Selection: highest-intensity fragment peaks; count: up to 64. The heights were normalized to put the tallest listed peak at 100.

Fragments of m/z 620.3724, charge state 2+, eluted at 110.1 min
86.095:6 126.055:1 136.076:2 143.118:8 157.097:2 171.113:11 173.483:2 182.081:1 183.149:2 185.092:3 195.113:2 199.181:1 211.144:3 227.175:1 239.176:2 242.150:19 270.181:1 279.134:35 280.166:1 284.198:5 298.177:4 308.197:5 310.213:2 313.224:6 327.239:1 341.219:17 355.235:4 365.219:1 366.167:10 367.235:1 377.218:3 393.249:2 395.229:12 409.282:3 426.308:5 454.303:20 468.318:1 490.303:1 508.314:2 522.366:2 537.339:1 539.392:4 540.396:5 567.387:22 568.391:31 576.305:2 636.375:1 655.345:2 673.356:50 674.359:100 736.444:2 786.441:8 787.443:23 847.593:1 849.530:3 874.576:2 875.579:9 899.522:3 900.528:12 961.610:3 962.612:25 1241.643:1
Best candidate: GLAVILPPLSPY
Probability correct: 0.99
Molecular formula: C61H98N12O15; Calculated mass: 1238.7275 Da; Precursor error: +2.2 ppm; Backbone bonds with an ion: 9 of 11; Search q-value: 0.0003; From protein: NADH dehydrogenase [ubiquinone] 1 alpha subcomplex subunit 3 (NDUFA3, O95167); Position in protein: 27-38; Species: Homo sapiens; Residues the ladder does not order: G1-L2, P8-L9
Identified fragments: 182.081 -> y1; 279.134 -> y2; 366.167 -> y3; 576.305 -> y5; 673.356 -> y6; 786.441 -> y7; 899.522 -> y8; 171.113 -> b2; 242.150 -> b3; 341.219 -> b4; 454.303 -> b5; 567.387 -> b6; 874.576 -> b9; 961.610 -> b10; 655.345 -> y6-H2O; 143.118 -> a2; 313.224 -> a4; 426.308 -> a5; 539.392 -> a6; 157.097 -> internal SP-CO; 183.149 -> internal LP-CO; 185.092 -> internal SP; 195.113 -> internal PP; 199.181 -> internal IL-CO; 211.144 -> internal LP; 227.175 -> internal IL; 280.166 -> internal PLS-H2O; 284.198 -> internal LAV; 298.177 -> internal PLS; 308.197 -> internal LPP; 395.229 -> internal PPLS; 86.095 -> imm. L/I; 136.076 -> imm. Y

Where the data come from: The sample under study is from Homo sapiens. Digestion enzyme: none used. Instrument of acquisition: Orbitrap Fusion.